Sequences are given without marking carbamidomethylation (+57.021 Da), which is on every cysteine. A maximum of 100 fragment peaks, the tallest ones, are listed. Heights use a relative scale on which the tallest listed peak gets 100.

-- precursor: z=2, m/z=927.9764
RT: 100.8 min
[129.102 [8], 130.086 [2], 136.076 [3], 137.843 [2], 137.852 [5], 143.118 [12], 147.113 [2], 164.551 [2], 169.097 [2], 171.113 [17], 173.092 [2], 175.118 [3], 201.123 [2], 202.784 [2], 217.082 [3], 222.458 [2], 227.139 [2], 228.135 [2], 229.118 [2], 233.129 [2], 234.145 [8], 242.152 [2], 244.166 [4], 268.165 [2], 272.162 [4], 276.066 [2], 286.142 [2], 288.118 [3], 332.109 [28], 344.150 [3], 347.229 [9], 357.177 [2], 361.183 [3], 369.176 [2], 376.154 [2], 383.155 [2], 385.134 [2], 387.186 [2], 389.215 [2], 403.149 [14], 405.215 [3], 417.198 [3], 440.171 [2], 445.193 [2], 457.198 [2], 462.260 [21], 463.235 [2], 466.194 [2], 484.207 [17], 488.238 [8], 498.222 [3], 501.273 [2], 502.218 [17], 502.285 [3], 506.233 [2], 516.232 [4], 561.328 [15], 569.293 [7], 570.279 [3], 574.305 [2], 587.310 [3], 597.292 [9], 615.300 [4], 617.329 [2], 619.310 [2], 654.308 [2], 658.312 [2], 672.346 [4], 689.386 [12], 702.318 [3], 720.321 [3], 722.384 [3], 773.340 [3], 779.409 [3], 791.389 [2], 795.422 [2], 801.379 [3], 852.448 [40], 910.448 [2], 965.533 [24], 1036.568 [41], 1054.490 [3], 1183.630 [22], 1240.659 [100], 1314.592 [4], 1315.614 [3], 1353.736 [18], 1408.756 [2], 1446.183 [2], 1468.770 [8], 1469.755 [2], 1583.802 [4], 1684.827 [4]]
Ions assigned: y1 +K (147.113); y2 +S (234.145); y3 +L (347.229); y4 +D (462.260); y5 +V (561.328); y6 +Q (689.386); y7 +Y (852.448); y8 +I (965.533); y9 +A (1036.568); y10 +F (1183.630); y11 +G (1240.659); y12 +I (1353.736); y13 +D (1468.770); y14 +D (1583.802); y15 +T (1684.827); b2 +VA (171.113); b3 +T (272.162); b4 +D (387.186); b5 +D (502.218); b6 +I (615.300); y1-H2O (129.102); y1-NH3 (130.086); b4-H2O (369.176); b5-H2O (484.207); b6-H2O (597.292); b7-H2O (654.308); b8-H2O (801.379); a2 (143.118); a3 (244.166); internal AT (173.092); internal LS (201.123); internal QV (228.135); internal DI (229.118); internal DIG (286.142); internal TDD (332.109); internal IYQ (405.215); internal TDDI (445.193); immonium Y (136.076)
Likeliest peptide: VATDDIGFAIYQVDLSK - 0.99
Modified residues: none
Precursor error: -1.5 ppm
Share of listed intensity explained: 75%
Protein: 2',3'-cyclic-nucleotide 2'-phosphodiesterase/3'-nucleotidase (cpdB, P08331)
Protein positions: 631-647
Organism: Escherichia coli
Measured neutral mass: 1853.938 Da
Order taken from the database: V1-A2
Probably mixed in: TDADAADLITSDCDPYDSEFITGER/3 at m/z 926.40, with y1 (175.118); b2 (217.082); b3 (288.118); y3 (361.183); b4 (403.149); y6 (722.384)

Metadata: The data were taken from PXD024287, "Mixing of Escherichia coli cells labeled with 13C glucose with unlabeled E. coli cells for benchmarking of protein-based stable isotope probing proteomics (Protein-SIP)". The sample was sourced from Escherichia coli. The sample was digested using trypsin. Spectra from Q Exactive Plus, fragmentation method HCD.